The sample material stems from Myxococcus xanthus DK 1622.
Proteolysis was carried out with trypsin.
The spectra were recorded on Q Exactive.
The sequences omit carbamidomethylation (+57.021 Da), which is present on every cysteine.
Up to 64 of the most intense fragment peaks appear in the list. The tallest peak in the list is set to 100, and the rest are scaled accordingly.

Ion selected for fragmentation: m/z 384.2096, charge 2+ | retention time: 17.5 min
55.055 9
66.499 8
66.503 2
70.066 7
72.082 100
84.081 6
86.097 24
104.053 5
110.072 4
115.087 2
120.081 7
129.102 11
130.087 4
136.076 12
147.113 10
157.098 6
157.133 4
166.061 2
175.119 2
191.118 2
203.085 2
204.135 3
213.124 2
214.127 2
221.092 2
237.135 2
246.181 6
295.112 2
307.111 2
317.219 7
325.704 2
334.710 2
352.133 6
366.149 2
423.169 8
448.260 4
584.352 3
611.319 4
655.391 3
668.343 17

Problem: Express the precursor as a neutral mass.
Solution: 766.405 Da, obtained as 2 × (m/z − 1.00728).

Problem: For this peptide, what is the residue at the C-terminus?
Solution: The residue is lysine (K).

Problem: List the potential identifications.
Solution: VGYMAVK
P(correct): 99%

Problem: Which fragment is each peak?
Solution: y1 147.113; y2 246.181; y3 317.219; y4 448.260; y5 611.319; y6 668.343; b2 157.098; y1-NH3 130.087; a2 129.102; int. MA 203.085; int. GY 221.092; int. YM 295.112; int. GYM 352.133; int. YMA 366.149; int. GYMA 423.169; imm. V 72.082; imm. K-NH3 84.081; imm. M 104.053; imm. Y 136.076

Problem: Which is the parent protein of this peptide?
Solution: TonB-dependent receptor (MXAN_6044, Q1CZJ4), residues 639 to 645.

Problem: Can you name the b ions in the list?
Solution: b2.

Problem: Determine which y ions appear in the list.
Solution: y1, y2, y3, y4, y5 and y6.